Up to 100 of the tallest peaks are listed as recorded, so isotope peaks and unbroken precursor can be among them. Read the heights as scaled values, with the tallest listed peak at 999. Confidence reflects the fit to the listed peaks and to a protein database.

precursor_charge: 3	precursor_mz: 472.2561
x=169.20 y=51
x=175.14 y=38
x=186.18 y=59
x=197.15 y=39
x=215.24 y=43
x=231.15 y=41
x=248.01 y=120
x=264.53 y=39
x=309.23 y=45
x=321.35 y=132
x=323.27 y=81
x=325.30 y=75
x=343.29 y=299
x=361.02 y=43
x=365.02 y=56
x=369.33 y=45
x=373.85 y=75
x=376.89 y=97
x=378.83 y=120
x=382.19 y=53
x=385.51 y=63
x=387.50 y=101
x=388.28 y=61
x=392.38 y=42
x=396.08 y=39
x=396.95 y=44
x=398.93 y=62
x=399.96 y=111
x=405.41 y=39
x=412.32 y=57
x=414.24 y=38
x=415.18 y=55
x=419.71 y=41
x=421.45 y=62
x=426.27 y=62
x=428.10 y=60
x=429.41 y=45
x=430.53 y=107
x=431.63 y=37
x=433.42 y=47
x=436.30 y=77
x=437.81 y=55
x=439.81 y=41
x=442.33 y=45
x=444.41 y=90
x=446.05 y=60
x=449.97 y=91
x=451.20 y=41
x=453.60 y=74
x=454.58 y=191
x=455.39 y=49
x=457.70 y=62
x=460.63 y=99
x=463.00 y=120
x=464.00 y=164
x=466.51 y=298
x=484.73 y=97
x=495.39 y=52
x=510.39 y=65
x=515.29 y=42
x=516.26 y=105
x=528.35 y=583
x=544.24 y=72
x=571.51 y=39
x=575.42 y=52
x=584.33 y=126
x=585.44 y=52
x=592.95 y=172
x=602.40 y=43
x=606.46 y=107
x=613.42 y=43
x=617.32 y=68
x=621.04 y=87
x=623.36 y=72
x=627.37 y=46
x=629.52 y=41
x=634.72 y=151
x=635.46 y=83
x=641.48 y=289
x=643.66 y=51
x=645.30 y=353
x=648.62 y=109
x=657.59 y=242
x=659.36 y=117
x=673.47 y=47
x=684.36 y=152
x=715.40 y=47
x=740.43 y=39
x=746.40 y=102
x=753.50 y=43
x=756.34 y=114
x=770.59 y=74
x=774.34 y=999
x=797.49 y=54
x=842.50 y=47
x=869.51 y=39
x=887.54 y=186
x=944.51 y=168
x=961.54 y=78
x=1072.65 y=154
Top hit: TEREEELGKPVK (prob. 99%)
PTMs: none
Monoisotopic mass: 1413.7464 Da
Intensity explained: 50%
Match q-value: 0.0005
Measured neutral mass: 1413.746 Da
Order not shown by the fragments: R3-E4, P10-K12
Fragment annotation: 343.29 -> y3, 528.35 -> y5, 641.48 -> y6, 321.35 -> y6 2+, 770.59 -> y7, 592.95 -> y10 2+, 657.59 -> y11 2+, 231.15 -> b2, 516.26 -> b4, 645.30 -> b5, 323.27 -> b5 2+, 774.34 -> b6, 887.54 -> b7, 444.41 -> b7 2+, 944.51 -> b8, 1072.65 -> b9, 325.30 -> y3-H2O, 510.39 -> y5-H2O, 376.89 -> y7-H2O 2+, 627.37 -> b5-H2O, 756.34 -> b6-H2O, 378.83 -> b6-H2O 2+, 464.00 -> b8-H2O 2+, 466.51 -> p-H2O 3+

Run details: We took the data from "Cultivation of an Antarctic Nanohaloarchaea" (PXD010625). Digestion was done with trypsin. For these measurements the instrument was Orbitrap Fusion Lumos. The fragment scans are low resolution (about ±0.5 m/z).